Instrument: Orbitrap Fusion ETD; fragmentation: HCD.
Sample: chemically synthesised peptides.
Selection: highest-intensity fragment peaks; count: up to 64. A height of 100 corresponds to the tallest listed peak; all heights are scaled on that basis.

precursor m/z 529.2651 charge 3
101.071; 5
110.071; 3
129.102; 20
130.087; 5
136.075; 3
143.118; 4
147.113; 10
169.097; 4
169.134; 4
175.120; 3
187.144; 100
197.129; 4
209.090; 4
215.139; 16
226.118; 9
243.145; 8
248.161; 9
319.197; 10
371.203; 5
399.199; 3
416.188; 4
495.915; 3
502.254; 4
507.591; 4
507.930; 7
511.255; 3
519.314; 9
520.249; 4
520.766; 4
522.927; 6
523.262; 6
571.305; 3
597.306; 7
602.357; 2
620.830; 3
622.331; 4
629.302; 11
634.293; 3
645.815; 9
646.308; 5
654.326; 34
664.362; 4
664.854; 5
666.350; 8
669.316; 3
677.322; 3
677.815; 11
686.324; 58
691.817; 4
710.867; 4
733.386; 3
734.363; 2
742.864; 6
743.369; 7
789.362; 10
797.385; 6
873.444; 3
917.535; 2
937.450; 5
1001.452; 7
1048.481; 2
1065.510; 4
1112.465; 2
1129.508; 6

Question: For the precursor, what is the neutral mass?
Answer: In daltons, 1584.773, from (m/z − 1.00728) × 3.

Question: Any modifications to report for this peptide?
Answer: Yes, namely oxidation on M7 and oxidation on M9.

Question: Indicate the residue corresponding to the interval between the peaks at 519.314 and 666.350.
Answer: Gap 147.036: methionine (M) with oxidation, residue mass 147.035.

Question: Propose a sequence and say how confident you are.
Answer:
1. TLNKQGM[+15.9949]MM[+15.9949]SIATK (fairly confident)

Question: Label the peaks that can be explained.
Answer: 101.071 is Imm-Q, 129.102 is y(1)-H2O, 130.087 is y(1)-NH3, 147.113 is y(1), 187.144 is a(2), 197.129 is b(2)-H2O, 215.139 is b(2), 243.145 is int NK, 248.161 is y(2), 319.197 is y(3), 371.203 is int NKQ, 399.199 is y(7)++, 507.930 is prec-CH4SO+++, 519.314 is y(5), 523.262 is prec-H2O+++, 597.306 is y(11)-CH4SO++, 602.357 is y(6)-CH4SO, 629.302 is y(11)++, 634.293 is b(11)++, 654.326 is y(12)-CH4SO++, 666.350 is y(6), 677.322 is y(12)-H2O++, 677.815 is y(12)-NH3++, 686.324 is y(12)++, 710.867 is y(13)-CH4SO++, 733.386 is y(7)-CH4SO, 742.864 is y(13)++, 743.369 is y(13)++ isotope, 797.385 is y(7), 937.450 is y(9)-CH4SO, 1001.452 is y(9), 1065.510 is y(10)-CH4SO, 1129.508 is y(10)

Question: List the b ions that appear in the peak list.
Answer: b2 and b11.

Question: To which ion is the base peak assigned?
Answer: The peak at m/z 187.144 is assigned to a(2), which represents the first 2 residues (TL), charge 1+, minus CO.

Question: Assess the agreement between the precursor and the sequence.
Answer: Computed m/z 529.2631, giving +3.8 ppm error.

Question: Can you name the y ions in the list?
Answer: y1, y2, y3, y5, y6, y7, y9, y10, y11, y12 and y13.